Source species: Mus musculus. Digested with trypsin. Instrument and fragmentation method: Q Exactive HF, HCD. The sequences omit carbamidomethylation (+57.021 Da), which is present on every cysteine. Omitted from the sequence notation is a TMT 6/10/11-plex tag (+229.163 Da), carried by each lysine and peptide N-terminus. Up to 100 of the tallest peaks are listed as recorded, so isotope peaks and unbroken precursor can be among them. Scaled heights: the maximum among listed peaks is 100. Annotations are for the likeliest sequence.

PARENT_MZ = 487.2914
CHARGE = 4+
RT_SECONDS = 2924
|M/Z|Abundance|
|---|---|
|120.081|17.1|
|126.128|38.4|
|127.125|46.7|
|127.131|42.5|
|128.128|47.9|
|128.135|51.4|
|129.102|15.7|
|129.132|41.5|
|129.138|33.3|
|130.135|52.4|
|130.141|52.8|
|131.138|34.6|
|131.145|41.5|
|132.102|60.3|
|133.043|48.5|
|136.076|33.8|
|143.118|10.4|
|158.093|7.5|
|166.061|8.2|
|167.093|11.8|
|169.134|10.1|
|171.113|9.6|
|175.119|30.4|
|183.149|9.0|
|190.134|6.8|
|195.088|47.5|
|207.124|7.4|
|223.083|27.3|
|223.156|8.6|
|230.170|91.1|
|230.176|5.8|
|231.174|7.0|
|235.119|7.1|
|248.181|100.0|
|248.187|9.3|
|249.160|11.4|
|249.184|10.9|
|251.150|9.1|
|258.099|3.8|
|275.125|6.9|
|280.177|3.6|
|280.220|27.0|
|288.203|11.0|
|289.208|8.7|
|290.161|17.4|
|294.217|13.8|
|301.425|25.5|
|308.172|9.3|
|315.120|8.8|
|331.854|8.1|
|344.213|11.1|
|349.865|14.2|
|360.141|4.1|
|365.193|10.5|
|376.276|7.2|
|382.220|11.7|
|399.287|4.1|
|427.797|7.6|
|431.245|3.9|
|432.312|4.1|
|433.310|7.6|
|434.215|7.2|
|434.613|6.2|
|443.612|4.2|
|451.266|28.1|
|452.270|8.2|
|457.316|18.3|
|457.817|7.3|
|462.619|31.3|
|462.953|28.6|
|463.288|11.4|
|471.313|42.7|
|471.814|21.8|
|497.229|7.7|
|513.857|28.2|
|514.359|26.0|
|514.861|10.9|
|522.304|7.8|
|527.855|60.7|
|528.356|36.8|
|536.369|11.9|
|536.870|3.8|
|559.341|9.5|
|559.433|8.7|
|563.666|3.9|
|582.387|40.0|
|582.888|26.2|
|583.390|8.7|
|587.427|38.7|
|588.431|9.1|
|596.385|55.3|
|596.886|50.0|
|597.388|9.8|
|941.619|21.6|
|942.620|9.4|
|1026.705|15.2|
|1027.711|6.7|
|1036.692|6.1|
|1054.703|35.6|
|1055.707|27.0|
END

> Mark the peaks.
mz,ion
126.13,tag reporter
127.13,tag reporter
127.13,tag reporter
128.13,tag reporter
128.14,tag reporter
129.13,tag reporter
129.14,tag reporter
130.14,tag reporter
130.14,tag reporter
131.14,tag reporter
131.15,tag reporter
132.10,y1
133.04,imm. C(cam)
230.17,whole tag
231.17,whole tag 13C
294.22,b1++
308.17,int(HGL)
365.19,int(HGLG)
399.29,b3++
427.80,b4++
443.61,b8+++
462.62,b9+++
462.95,b9+++ 13C
463.29,b9+++ 13C2
471.31,b5++
471.81,b5++ 13C
527.86,b6++
528.36,b6++ 13C
559.43,a1
587.43,b1
588.43,b1 13C
596.39,b7++
596.89,b7++ 13C
597.39,b7++ 13C2
941.62,b5
942.62,b5 13C
1026.71,a6
1027.71,a6 13C
1036.69,b6-H2O
1054.70,b6
1055.71,b6 13C

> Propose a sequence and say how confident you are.
KPIGSLHHGLGCVL
Confidence: 99%

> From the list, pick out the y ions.
y1.

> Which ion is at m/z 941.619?
That peak, m/z 941.619, is b5: the first 5 residues (KPIGS), charge 1+.